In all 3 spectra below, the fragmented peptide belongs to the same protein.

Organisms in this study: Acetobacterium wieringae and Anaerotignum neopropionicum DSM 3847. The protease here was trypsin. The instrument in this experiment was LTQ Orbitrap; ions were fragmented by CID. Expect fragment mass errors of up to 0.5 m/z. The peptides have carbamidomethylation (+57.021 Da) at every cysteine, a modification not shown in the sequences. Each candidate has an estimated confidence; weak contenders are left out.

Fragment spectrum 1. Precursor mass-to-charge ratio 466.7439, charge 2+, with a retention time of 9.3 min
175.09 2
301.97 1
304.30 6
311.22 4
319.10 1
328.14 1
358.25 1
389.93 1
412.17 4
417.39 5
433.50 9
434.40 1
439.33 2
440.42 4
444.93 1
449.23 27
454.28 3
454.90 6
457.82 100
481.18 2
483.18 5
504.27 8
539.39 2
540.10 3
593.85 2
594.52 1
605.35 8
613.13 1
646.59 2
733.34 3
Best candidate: QAQTSIER (99%)
Matched peaks: 175.09 -> y1; 304.30 -> y2; 311.22 -> b3-NH3; 412.17 -> b4-NH3; 417.39 -> y3; 457.82 -> precursor-H2O^2; 504.27 -> y4; 605.35 -> y5; 733.34 -> y6

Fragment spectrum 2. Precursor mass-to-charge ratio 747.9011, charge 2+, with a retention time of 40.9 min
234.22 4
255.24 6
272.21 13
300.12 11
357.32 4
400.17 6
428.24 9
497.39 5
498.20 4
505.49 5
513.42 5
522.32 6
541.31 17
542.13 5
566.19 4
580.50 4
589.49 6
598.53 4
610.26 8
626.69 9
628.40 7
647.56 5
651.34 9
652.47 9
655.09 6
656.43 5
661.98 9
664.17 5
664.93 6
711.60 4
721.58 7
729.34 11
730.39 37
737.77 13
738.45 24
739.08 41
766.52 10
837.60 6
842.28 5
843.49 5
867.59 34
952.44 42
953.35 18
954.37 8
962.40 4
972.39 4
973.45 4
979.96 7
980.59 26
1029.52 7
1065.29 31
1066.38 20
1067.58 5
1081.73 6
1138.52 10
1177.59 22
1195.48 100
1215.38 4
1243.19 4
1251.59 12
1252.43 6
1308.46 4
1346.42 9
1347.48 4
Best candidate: WLGGTLTNFGTISK (99%)
Matched peaks: 234.22 -> y2; 272.21 -> a2; 300.12 -> b2; 357.32 -> b3; 497.39 -> b5-H2O; 505.49 -> y5; 541.31 -> y10^2; 598.53 -> y12^2; 610.26 -> b6-H2O; 628.40 -> b6; 652.47 -> y6; 655.09 -> y13^2; 729.34 -> b7; 739.08 -> precursor-H2O^2; 766.52 -> y7; 843.49 -> b8; 867.59 -> y8; 972.39 -> b9-H2O; 973.45 -> b9-NH3; 980.59 -> y9; 1029.52 -> b10-H2O; 1081.73 -> y10; 1138.52 -> y11; 1177.59 -> y12-H2O; 1195.48 -> y12

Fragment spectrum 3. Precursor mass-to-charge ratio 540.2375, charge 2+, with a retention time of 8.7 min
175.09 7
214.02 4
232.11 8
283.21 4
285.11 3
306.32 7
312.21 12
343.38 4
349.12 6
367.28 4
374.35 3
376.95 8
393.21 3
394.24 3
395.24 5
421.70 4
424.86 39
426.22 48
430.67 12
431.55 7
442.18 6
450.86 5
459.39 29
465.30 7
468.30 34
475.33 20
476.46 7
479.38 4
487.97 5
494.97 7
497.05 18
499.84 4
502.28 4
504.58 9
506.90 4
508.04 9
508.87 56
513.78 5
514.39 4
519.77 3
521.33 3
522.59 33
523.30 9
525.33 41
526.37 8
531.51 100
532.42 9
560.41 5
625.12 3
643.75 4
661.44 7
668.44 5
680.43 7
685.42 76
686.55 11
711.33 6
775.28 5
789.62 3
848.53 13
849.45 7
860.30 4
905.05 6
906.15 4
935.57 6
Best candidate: SGSYCVNHR (99%)
Matched peaks: 175.09 -> y1; 214.02 -> b3-H2O; 232.11 -> b3; 312.21 -> y2; 395.24 -> b4; 424.86 -> y6^2; 426.22 -> y3; 459.39 -> y7-H2O^2; 468.30 -> y7^2; 497.05 -> y8^2; 525.33 -> y4; 526.37 -> y4 M+1; 531.51 -> precursor-H2O^2; 685.42 -> y5; 686.55 -> y5 M+1; 848.53 -> y6; 849.45 -> y6 M+1

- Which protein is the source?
  Small ribosomal subunit protein uS2 (rpsB, A0A1F2PE05, Acetobacterium wieringae).

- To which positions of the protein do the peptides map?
  QAQTSIER (75-82), SGSYCVNHR (87-95), WLGGTLTNFGTISK (96-109).

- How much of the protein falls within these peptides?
  31 of 262 residues; coverage 12%.